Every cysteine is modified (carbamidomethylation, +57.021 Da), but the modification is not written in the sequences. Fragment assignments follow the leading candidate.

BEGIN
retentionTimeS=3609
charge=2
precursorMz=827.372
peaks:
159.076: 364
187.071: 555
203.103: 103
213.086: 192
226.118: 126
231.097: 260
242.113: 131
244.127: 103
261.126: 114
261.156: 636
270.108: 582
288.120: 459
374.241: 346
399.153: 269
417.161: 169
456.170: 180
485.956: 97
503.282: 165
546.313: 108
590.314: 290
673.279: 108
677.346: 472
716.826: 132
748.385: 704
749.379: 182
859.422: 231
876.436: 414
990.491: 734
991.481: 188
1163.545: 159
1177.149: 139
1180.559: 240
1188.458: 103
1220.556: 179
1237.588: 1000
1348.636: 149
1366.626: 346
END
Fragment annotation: {"y2+": 261.156, "y3+": 374.241, "y4+": 503.282, "y5+": 590.314, "y6+": 677.346, "y7+": 748.385, "y8+": 876.436, "y9+": 990.491, "y10+": 1180.559, "y11+": 1237.588, "y12+": 1366.626, "b2+": 187.071, "b3+": 288.120, "b4+": 417.161, "y2-NH3+": 244.127, "y8-NH3+": 859.422, "y10-NH3+": 1163.545, "y11-NH3+": 1220.556, "b3-H2O+": 270.108, "b4-H2O+": 399.153, "b5-H2O+": 456.170, "a2+": 159.076, "internal TE-CO": 203.103, "internal TE-H2O": 213.086, "internal TE": 231.097}
Match: DATEGW(kyn)NQASSELNK
How sure: probable
Mods: oxidation to kynurenine on W6
Molecular formula: C67H104N20O29
Explained intensity: 85%
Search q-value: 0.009
Protein match: Uncharacterized protein (RvY_04649, A0A1D1UZ04)
Residues: 252-266
Organism: Ramazzottius varieornatus
Neutral mass: 1652.729 Da
Stretches of unproven order: D1-A2, N14-K15

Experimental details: Organisms in this study: Ramazzottius varieornatus and Hypsibius exemplaris. Two tardigrade species with different desiccation tolerance were compared by proteomics of their isolated storage cells, aiming to identify protein differences that could explain the tolerance disparity. Storage cells were isolated from starved adult animals of each species. Recorded for this sample: material: storage cells; treatment: starved 48 h. The enzyme used for digestion was trypsin. Precursors were fragmented using HCD; instrument: Orbitrap Exploris 480.